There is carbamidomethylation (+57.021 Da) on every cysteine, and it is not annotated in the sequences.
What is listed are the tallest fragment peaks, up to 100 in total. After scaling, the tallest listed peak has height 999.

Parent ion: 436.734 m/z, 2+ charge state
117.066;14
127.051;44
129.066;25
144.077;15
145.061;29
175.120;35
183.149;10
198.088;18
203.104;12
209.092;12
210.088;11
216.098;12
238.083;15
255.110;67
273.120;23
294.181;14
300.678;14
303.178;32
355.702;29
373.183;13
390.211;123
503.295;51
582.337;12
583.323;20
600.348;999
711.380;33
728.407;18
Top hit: GSQPLSQR, 0.99
Molecular formula: C35H61N13O13
Theoretical neutral mass: 871.4512 Da
Intensity explained: 93%
Bond coverage: 6 of 7
Protein match: Tectonin beta-propeller repeat-containing protein 2 (TECPR2, O15040)
Location: 436-443
Measured neutral mass: 871.453 Da
Interpreted peaks: 175.120: y_1+, 303.178: y_2+, 390.211: y_3+, 503.295: y_4+, 600.348: y_5+, 300.678: y_5++, 728.407: y_6+, 145.061: b_2+, 273.120: b_3+, 373.183: y_3-NH3+, 582.337: y_5-H2O+, 583.323: y_5-NH3+, 711.380: y_6-NH3+, 355.702: y_6-H2O++, 127.051: b_2-H2O+, 255.110: b_3-H2O+, 117.066: a_2+, 198.088: int. SQ-H2O, 216.098: int. SQ

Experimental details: Taxon: Homo sapiens. The digestion used trypsin. MS2 fragmentation method: HCD.